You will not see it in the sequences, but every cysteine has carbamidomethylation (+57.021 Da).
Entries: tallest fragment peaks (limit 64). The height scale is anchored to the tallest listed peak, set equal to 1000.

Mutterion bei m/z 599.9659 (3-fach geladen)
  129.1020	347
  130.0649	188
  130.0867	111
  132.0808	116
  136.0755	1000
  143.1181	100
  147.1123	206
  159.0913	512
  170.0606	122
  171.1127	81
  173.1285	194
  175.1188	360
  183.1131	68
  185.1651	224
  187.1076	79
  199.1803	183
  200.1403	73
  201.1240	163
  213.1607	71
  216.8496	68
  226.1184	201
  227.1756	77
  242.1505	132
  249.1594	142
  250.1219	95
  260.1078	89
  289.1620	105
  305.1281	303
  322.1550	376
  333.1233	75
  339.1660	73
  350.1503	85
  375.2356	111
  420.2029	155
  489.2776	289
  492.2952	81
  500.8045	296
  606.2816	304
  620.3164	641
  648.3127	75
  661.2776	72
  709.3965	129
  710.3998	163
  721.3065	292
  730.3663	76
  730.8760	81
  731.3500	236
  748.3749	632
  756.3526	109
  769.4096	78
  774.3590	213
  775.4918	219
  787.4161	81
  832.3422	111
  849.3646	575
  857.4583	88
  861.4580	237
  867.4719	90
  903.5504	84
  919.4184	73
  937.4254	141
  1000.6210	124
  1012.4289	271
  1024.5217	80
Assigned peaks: 175.12 = y1, 375.24 = y3, 489.28 = y4, 620.32 = y5, 748.37 = y6, 861.46 = y7, 1024.52 = y8, 661.28 = b6, 774.36 = b7, 937.43 = b8, 730.37 = y6-H2O, 731.35 = y6-NH3, 756.35 = b7-H2O, 919.42 = b8-H2O, 333.12 = internal MNS, 136.08 = imm(Y)
Top candidate: DN(deam)SKNTLYLQMNSLR (0.65); alternatively DNSKN(deam)TLYLQMNSLR (0.30)
The fragments leave the site open.

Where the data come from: This sample is of Homo sapiens origin. Experimental condition: material: wound fluid; clinical group: fingertip amputation wound; treatment: silicone finger cap. Proteins were digested with trypsin. Which instrument? Q Exactive HF.